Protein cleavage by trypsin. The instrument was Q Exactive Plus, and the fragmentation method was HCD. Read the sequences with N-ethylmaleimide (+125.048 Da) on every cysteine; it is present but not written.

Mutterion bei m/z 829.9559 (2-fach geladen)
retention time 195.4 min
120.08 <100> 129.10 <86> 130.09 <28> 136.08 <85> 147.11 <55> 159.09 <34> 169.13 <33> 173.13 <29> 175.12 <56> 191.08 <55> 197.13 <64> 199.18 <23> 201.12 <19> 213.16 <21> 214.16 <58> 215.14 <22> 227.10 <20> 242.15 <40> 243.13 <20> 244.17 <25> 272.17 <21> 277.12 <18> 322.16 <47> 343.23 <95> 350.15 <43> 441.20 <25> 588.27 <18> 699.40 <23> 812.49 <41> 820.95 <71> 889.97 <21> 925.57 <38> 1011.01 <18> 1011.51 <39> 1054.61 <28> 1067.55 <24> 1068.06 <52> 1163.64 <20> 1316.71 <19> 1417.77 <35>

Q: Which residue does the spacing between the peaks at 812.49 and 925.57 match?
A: The step is 113.08; leucine or isoleucine (L/I) has residue mass 113.08 and matches it.

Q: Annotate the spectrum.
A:
- imm F, 120.08
- y1-H2O, 129.10
- y1-NH3, 130.09
- y1, 147.11
- int. VP-CO, 169.13
- int. VP, 197.13
- a2, 214.16
- int. LT, 215.14
- b2, 242.15
- int. EI, 243.13
- int. FE, 277.12
- y3, 343.23
- b4-NH3, 441.20
- b5-NH3, 588.27
- y6, 699.40
- y7, 812.49
- p-H2O²⁺, 820.95
- y8, 925.57
- y9, 1054.61
- y11, 1316.71
- y12, 1417.77

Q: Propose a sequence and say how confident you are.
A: QLTDFEILEQVPVK
ID confidence: 0.99
Lower-ranked matches: n/a

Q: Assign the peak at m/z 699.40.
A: The peak at m/z 699.40 is y6: the last 6 residues (EQVPVK), charge 1+.

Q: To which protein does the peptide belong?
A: WD repeat-containing protein 44 (CG31035, Q8IMK1), residues 539 to 552; it is shared, with other genes numbering 2.

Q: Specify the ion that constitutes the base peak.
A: m/z 120.08 is assigned as imm F, that is, the immonium ion of phenylalanine.